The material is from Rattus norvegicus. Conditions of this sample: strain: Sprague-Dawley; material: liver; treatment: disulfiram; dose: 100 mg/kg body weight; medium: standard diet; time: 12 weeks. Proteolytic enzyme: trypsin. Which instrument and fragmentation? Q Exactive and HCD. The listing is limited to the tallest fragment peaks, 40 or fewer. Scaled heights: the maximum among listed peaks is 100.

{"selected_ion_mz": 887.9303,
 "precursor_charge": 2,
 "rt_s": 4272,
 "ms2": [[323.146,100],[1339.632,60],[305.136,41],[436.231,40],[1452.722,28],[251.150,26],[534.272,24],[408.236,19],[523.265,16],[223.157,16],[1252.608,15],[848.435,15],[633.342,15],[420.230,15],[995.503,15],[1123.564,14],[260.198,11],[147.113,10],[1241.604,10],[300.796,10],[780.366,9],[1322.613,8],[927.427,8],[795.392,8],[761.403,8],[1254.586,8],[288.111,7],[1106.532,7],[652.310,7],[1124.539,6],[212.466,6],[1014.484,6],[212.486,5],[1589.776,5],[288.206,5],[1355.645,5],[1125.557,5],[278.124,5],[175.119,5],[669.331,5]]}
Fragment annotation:
b3	323.146
y11	1339.632
b3-H2O	305.136
b4	436.231
y12	1452.722
int. HL	251.150
y4	534.272
a4	408.236
b5	523.265
int. HL-CO	223.157
y10	1252.608
y7	848.435
y5	633.342
y3	420.230
y8	995.503
y9	1123.564
y2	260.198
y1	147.113
b11	1241.604
b7	780.366
y11-NH3	1322.613
b8	927.427
y13++	795.392
y6	761.403
y9-NH3	1106.532
b6	652.310
b9	1014.484
y13	1589.776
b12	1355.645
Top hit: GQHLSEQFSQVNC[+57.0215]LK, 99%
Elemental formula: C75H119N23O25S; Intensity explained: 89%; Cleavages seen: 13 of 14; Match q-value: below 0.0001; Measured neutral mass: 1773.846 Da; Order not fixed by the main ion series: G1-Q2